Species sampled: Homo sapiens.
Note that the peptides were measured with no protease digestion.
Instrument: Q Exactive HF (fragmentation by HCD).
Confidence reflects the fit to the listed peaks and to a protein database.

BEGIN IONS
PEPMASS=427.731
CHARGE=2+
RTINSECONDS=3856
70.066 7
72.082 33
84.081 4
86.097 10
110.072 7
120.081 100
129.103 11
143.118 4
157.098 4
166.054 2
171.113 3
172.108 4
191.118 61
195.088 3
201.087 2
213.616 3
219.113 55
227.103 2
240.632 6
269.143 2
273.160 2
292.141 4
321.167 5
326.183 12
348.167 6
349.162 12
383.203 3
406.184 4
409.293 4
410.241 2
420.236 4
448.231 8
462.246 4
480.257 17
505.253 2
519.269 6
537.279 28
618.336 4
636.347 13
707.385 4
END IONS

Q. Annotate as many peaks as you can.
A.
326.183: y3
383.203: y4
480.257: y5
240.632: y5 2+
537.279: y6
269.143: y6 2+
636.347: y7
707.385: y8
219.113: b2
171.113: y2-H2O
191.118: a2
129.103: internal VG-CO
157.098: internal VG
195.088: internal GH
292.141: internal PGH
349.162: internal GPGH
70.066: immonium P
72.082: immonium V
86.097: immonium L/I
110.072: immonium H
120.081: immonium F

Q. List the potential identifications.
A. FAVGPGHGI
Conf.: 99%

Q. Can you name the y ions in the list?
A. y3, y4, y5, y6, y7 and y8.

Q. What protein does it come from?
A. Sialidase-3 (NEU3, Q9UQ49), residues 159 to 167.

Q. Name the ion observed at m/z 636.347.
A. That peak, m/z 636.347, is y7: the last 7 residues (VGPGHGI), charge 1+.